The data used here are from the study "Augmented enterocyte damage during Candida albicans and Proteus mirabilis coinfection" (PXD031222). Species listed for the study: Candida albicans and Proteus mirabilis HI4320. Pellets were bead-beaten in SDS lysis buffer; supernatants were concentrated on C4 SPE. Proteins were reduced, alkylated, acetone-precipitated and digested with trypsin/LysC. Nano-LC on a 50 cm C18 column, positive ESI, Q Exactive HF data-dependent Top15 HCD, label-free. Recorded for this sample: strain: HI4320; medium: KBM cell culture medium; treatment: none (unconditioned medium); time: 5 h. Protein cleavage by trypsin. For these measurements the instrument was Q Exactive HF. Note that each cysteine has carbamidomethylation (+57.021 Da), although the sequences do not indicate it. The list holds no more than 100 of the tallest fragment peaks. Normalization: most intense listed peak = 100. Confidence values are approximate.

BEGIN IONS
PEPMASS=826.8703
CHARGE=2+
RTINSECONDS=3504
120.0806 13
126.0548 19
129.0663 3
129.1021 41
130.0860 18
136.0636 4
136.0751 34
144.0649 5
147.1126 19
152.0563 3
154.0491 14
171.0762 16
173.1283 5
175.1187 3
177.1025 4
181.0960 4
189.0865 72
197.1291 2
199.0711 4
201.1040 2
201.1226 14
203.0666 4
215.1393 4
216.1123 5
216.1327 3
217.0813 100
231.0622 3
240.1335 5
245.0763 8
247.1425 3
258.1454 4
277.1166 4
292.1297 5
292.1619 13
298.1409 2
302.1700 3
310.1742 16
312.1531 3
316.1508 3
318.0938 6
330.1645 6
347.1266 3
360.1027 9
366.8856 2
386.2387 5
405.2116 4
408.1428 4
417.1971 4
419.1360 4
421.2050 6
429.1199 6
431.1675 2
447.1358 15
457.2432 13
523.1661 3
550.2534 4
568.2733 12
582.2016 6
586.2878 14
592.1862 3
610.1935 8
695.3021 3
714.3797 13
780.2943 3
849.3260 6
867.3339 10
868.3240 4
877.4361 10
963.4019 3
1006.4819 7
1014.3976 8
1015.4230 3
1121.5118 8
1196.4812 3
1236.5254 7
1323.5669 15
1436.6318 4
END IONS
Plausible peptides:
* SEISDDEYKEFYK | 99%
Modifications: none | Calculated mass: 1651.7253 Da | Precursor error: +0.4 ppm | Matched intensity: 74% | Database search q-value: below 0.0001 | Source protein: Chaperone protein HtpG (htpG, B4F1Q3) | Residues: 239-251 | Observed mass: 1651.726 Da | Residues whose order the peaks leave open: S1-E2
Annotation: immonium F (120.08), y(1)-H2O (129.10), y(1)-NH3 (130.09), immonium Y (136.08), y(1) (147.11), int IS-CO (173.13), a(2) (189.09), b(2)-H2O (199.07), int IS (201.12), int SD (203.07), b(2) (217.08), int DD (231.06), int KE-H2O (240.13), int DE (245.08), int KE (258.15), int EF (277.12), y(2)-H2O (292.16), int ISD-H2O (298.14), a(3) (302.17), y(2) (310.17), b(3)-H2O (312.15), int ISD (316.15), int SDD (318.09), b(3) (330.16), int DDE (360.10), int KEF (405.21), b(4) (417.20), int EYK (421.21), int SDDE (447.14), y(3) (457.24), int DDEY (523.17), y(4)-H2O (568.27), y(4) (586.29), y(5) (714.38), y(6) (877.44), y(7) (1006.48), y(8) (1121.51), b(10) (1196.48), y(9) (1236.53), y(10) (1323.57)